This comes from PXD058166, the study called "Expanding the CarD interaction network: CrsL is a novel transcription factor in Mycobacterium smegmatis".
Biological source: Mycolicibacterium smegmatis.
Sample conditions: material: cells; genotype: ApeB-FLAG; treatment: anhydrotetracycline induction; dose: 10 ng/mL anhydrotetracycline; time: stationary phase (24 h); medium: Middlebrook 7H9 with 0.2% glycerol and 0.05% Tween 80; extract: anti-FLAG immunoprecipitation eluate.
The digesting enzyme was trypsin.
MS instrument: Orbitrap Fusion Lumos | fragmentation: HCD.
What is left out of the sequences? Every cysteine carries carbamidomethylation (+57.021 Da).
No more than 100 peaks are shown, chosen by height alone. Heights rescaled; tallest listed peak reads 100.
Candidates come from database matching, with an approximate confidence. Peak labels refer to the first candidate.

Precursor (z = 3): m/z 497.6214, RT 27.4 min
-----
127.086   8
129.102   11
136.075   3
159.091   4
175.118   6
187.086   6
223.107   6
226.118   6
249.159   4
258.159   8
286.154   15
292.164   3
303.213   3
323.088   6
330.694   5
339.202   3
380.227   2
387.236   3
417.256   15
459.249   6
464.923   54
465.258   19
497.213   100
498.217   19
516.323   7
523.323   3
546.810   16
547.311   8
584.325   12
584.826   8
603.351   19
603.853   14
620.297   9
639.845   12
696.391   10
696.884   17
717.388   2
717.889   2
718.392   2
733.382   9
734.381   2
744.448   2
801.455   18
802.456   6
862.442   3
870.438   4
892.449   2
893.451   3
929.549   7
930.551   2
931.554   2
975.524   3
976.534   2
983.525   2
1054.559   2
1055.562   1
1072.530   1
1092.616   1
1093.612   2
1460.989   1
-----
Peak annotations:
m/z 175.118: y1
m/z 303.213: y2
m/z 417.256: y4
m/z 516.323: y5
m/z 801.455: y8
m/z 929.549: y9
m/z 1092.616: y10
m/z 546.810: y10++
m/z 603.351: y11++
m/z 696.391: y12++
m/z 286.154: b2
m/z 862.442: b7
m/z 975.524: b8
m/z 258.159: a2
m/z 292.164: internal YK
m/z 136.075: imm. Y
m/z 159.091: imm. W
m/z 547.311: y10++ isotope
m/z 603.853: y11++ isotope
m/z 802.456: y8 isotope
m/z 930.551: y9 isotope
m/z 931.554: y9 2nd isotope
m/z 976.534: b8 isotope
m/z 1093.612: y10 isotope
Match: VWIYKGDIVGGKR
Estimated probability: 0.99
PTMs: none
Elemental formula: C70H111N19O17
Theoretical neutral mass: 1489.8405 Da
Matched intensity: 33%
Backbone bonds with an ion: 10 of 12
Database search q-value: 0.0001
Species: Mycolicibacterium smegmatis
Precursor neutral mass: 1489.842 Da
Likely co-fragmented peptide: VPQLAIHLSDDRK, charge 3, m/z 497.95; its peaks: y5 620.297, y6 733.382, y7 870.438, y8 983.525, y9 1054.559